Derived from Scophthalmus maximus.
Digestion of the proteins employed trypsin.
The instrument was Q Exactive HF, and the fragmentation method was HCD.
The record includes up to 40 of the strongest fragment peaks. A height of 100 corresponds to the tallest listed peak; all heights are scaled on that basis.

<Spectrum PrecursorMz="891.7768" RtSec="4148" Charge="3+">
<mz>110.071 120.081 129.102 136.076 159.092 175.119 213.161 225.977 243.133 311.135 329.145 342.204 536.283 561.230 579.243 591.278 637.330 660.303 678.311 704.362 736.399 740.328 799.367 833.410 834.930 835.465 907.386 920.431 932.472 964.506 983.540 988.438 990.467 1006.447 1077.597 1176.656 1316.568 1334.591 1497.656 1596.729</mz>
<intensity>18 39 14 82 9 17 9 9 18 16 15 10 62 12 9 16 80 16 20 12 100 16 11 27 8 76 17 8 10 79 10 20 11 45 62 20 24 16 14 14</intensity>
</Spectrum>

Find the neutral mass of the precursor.
2672.309 Da, found by subtracting 1.00728 from the m/z and multiplying the difference by 3.

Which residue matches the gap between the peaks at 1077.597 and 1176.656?
For a gap of 99.059, the match is valine (V), with residue mass 99.068.

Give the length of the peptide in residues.
Residues: 25.

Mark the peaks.
- immonium F, 120.08
- immonium Y, 136.08
- y1, 175.12
- int. VI, 213.16
- int. IE, 243.13
- int. VND, 329.15
- int. VIE, 342.20
- y4, 536.28
- b6-H2O, 561.23
- b6, 579.24
- int. PSGSYV, 591.28
- y5, 637.33
- b7-H2O, 660.30
- b7, 678.31
- y6, 736.40
- y7, 835.47
- b9, 907.39
- y17-H2O 2+, 932.47
- y8, 964.51
- b10-H2O, 988.44
- b10, 1006.45
- y9, 1077.60
- y10, 1176.66
- b14-H2O, 1316.57
- b14, 1334.59
- b15, 1497.66
- b16, 1596.73

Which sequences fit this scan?
1) TDGSFAVNDVPSGSYVIEVVTPTYR	very strong